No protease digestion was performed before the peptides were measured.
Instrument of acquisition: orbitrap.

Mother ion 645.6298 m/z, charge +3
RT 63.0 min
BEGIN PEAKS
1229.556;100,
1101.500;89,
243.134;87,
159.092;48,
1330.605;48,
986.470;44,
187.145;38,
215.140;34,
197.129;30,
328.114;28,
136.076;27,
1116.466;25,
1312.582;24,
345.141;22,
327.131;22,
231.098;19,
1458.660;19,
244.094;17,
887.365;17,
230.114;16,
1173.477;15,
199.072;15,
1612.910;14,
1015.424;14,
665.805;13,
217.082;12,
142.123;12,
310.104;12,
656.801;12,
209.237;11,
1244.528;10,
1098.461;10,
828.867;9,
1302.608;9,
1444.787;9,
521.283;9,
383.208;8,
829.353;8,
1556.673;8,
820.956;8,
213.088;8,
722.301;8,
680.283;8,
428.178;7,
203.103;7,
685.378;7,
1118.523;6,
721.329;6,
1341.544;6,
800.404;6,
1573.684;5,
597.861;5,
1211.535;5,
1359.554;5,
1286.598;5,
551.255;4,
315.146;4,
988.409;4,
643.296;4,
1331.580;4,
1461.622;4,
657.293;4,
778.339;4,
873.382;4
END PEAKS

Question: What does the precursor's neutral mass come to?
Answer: M = (m/z − 1.00728) × 3 = 1933.868 Da.

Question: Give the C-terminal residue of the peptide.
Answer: Leucine or isoleucine, symbol L/I.

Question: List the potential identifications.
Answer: LTWQRDGEDQTQDTEL
Conf.: 99%
Close rivals: none close

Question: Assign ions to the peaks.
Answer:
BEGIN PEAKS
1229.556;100 b(10),
1101.500;89 b(9),
243.134;87 y(2)-H2O,
159.092;48 imm W,
1330.605;48 b(11),
986.470;44 b(8),
187.145;38 a(2),
215.140;34 b(2),
197.129;30 b(2)-H2O,
328.114;28 n/a,
136.076;27 n/a,
1116.466;25 n/a,
1312.582;24 b(11)-H2O,
345.141;22 DQT internal,
327.131;22 DQT-H2O internal,
231.098;19 TE internal,
1458.660;19 b(12),
244.094;17 DQ internal,
887.365;17 n/a,
230.114;16 QT internal,
1173.477;15 n/a,
199.072;15 DT-H2O internal,
1612.910;14 n/a,
1015.424;14 n/a,
665.805;13 b(11) 2+,
217.082;12 DT internal,
142.123;12 n/a,
310.104;12 n/a,
656.801;12 b(11)-H2O 2+,
209.237;11 n/a,
1244.528;10 n/a,
1098.461;10 n/a,
828.867;9 b(14)-H2O 2+,
1302.608;9 a(11),
1444.787;9 n/a,
521.283;9 n/a,
383.208;8 b(3)-H2O,
829.353;8 b(14)-NH3 2+,
1556.673;8 b(13)-NH3,
820.956;8 n/a,
213.088;8 TE-H2O internal,
722.301;8 n/a,
680.283;8 n/a,
428.178;7 n/a,
203.103;7 TE-CO internal,
685.378;7 b(5),
1118.523;6 n/a,
721.329;6 b(12)-NH3 2+,
1341.544;6 n/a,
800.404;6 b(6),
1573.684;5 b(13),
597.861;5 n/a,
1211.535;5 b(10)-H2O,
1359.554;5 n/a,
1286.598;5 n/a,
551.255;4 b(9) 2+,
315.146;4 WQ internal,
988.409;4 n/a,
643.296;4 n/a,
1331.580;4 n/a,
1461.622;4 n/a,
657.293;4 b(11)-NH3 2+,
778.339;4 b(13)-H2O 2+,
873.382;4 n/a
END PEAKS

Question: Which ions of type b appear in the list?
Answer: b2, b5, b6, b8, b9, b10, b11, b12 and b13.

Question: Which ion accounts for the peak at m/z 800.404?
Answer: At m/z 800.404: b(6), corresponding to the first 6 residues (LTWQRD), charge 1+.

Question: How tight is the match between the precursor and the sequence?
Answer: Theoretical m/z = 645.6291, thus error = +1.1 ppm.